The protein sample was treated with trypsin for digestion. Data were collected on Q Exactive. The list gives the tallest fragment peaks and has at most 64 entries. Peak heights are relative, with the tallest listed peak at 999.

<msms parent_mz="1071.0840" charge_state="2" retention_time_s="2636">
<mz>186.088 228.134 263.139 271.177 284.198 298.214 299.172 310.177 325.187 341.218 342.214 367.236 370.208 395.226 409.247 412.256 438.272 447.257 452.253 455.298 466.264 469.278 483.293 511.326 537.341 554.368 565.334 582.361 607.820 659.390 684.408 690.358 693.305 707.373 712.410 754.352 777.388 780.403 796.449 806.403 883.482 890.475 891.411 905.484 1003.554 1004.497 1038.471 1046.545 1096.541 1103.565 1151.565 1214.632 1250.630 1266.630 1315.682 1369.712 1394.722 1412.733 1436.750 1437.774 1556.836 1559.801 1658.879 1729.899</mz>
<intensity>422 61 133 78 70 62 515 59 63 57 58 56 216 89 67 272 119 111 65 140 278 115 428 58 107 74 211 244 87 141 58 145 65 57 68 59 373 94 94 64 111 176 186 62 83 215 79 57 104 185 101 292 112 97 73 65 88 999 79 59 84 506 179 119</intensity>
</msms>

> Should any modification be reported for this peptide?
None to report.

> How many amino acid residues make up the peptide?
The peptide is 19 residues long.

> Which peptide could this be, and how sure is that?
ANILAVFPTPAYSHHIVYK
Estimated confidence: 0.98

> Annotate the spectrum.
* 310.177 = y2
* 409.247 = y3
* 659.390 = y5
* 796.449 = y6
* 883.482 = y7
* 1046.545 = y8
* 1214.632 = y10
* 607.820 = y10 2+
* 1315.682 = y11
* 1412.733 = y12
* 1559.801 = y13
* 780.403 = y13 2+
* 1658.879 = y14
* 1729.899 = y15
* 186.088 = b2
* 299.172 = b3
* 412.256 = b4
* 483.293 = b5
* 582.361 = b6
* 1394.722 = y12-H2O
* 395.226 = b4-NH3
* 466.264 = b5-NH3
* 565.334 = b6-NH3
* 712.410 = b7-NH3
* 271.177 = a3
* 455.298 = a5
* 554.368 = a6
* 228.134 = int. NI
* 263.139 = int. VY
* 284.198 = int. LAV
* 298.214 = int. ILA
* 341.218 = int. NIL

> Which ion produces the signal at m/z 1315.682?
The signal at m/z 1315.682 corresponds to y11, namely the last 11 residues (TPAYSHHIVYK), charge 1+.